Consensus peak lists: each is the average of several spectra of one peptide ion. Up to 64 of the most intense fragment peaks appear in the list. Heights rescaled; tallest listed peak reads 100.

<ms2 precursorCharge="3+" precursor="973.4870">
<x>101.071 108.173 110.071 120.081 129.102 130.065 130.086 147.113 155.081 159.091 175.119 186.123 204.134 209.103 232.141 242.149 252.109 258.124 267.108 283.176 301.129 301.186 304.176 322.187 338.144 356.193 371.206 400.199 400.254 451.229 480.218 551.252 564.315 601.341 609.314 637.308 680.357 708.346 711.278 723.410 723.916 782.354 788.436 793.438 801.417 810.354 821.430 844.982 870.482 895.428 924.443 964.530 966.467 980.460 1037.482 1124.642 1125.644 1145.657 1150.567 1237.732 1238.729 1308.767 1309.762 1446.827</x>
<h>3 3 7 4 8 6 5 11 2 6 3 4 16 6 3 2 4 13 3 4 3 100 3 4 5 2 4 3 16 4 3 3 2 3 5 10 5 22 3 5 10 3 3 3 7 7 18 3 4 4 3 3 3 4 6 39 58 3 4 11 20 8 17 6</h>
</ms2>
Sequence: GGHIDAC(+57.02)VLGGLQVDEEANLANWVVPGK
Assignment confidence: 90%
Molecular formula: C127H200N36O41S; Calculated monoisotopic mass: 2917.4392 Da; Matched intensity: 39%; Bonds covered: 12 of 27; Organism: Escherichia coli
Peak labels:
* 147.113 = y1 +K
* 204.134 = y2 +G
* 301.186 = y3 +P
* 400.254 = y4 +V
* 870.482 = y8
* 252.109 = b3 +GGH
* 480.218 = b5 +ID
* 551.252 = b6 +A
* 810.354 = b8 +C(+57.02)V
* 980.460 = b10 +LG
* 1037.482 = b11 +G
* 1150.567 = b12 +L
* 129.102 = y1-H2O
* 130.086 = y1-NH3
* 186.123 = y2-H2O
* 283.176 = y3-H2O
* 782.354 = a8
* 356.193 = int(GGLQ)
* 400.199 = int(NWV)
* 101.071 = imm(Q)
* 110.071 = imm(H)
* 159.091 = imm(W)

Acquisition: Sample source (organism): Escherichia coli. Fragmentation = HCD.